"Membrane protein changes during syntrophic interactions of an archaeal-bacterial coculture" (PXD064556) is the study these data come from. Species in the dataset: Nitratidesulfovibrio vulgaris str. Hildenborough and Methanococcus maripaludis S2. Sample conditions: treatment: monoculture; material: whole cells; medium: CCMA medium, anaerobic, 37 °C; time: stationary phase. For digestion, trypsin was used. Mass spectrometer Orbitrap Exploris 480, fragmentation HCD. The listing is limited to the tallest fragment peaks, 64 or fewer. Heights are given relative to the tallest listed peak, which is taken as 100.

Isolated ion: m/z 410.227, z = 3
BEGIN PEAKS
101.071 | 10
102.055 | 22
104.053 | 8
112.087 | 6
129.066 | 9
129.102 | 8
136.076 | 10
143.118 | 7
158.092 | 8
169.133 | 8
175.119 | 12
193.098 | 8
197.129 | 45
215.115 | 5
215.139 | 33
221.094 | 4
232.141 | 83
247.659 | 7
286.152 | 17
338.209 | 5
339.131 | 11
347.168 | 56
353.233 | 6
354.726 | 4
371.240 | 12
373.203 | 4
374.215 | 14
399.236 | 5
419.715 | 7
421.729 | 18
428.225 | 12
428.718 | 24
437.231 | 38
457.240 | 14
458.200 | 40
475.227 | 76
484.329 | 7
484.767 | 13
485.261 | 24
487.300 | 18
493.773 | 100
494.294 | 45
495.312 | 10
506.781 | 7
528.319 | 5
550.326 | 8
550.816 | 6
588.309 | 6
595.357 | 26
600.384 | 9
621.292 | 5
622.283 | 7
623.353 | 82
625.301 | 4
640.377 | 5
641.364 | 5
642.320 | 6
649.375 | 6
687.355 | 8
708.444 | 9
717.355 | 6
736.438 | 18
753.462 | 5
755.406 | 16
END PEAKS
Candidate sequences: {"EILREIQDGR": "very strong, 99%"}
Monoisotopic mass: 1227.6571 Da
Matched intensity: 63%
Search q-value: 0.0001
Source protein: Ketol-acid reductoisomerase (NADP(+)) (ilvC, Q6LZH4)
Protein's organism: Methanococcus maripaludis
Measured neutral mass: 1227.659 Da
Residues whose order the peaks leave open: E1-I2
Annotated peaks:
imm Q	101.071
a1+	102.055
imm R-NH3	112.087
y1-NH3+	158.092
y1+	175.119
y2-NH3+	215.115
a2+	215.139
y2+	232.141
b4-H2O++	247.659
int(RE)	286.152
b3-H2O+	338.209
y3+	347.168
int(LRE)	399.236
y7-H2O++	428.225
y7-NH3++	428.718
y7++	437.231
y4-NH3+	458.200
y4+	475.227
y8-H2O++	484.767
y8-NH3++	485.261
y8++	493.773
y5+	588.309
b5-H2O+	623.353
b5+	641.364
y6+	717.355
b6-H2O+	736.438